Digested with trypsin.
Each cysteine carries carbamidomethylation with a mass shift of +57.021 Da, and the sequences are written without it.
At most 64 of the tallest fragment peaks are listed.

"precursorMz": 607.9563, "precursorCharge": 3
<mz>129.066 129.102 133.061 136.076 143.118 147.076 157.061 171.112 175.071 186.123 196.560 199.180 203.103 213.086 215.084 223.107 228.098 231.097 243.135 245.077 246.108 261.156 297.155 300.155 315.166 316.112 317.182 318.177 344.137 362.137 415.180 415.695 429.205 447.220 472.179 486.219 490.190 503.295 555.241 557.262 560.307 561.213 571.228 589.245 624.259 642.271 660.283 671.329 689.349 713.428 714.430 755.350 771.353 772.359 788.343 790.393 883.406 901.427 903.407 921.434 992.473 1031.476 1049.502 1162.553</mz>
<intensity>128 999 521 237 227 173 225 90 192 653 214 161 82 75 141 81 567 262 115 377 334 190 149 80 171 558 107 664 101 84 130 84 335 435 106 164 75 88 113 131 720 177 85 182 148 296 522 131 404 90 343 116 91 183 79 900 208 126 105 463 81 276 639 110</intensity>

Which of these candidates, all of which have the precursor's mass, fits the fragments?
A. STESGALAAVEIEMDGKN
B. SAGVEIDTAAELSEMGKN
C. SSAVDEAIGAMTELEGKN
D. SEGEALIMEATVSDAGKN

The answer is C, SSAVDEAIGAMTELEGKN. b and y ion matches: 3 for A, 5 for B, 15 for C and 4 for D.

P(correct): 0.99
Ion assignments: [(129.066, "internal GA"), (133.061, "y1"), (143.118, "internal AV-CO"), (147.076, "a2"), (157.061, "b2-H2O"), (171.112, "internal AV"), (175.071, "b2"), (186.123, "internal GK"), (203.103, "internal TE-CO"), (213.086, "internal TE-H2O"), (228.098, "b3-H2O"), (231.097, "internal TE"), (243.135, "internal EL"), (245.077, "internal DE"), (246.108, "b3"), (261.156, "y2"), (297.155, "internal EGK-H2O"), (300.155, "internal LEG"), (315.166, "internal EGK"), (316.112, "internal DEA"), (318.177, "y3"), (362.137, "internal MTE"), (415.180, "internal AVDE"), (429.205, "y4-H2O"), (447.220, "y4"), (560.307, "y5"), (589.245, "b6"), (642.271, "b7-H2O"), (660.283, "b7"), (671.329, "y6-H2O"), (689.349, "y6"), (755.350, "b8-H2O"), (790.393, "y7"), (901.427, "b10"), (921.434, "y8"), (992.473, "y9"), (1031.476, "y10-H2O"), (1049.502, "y10")]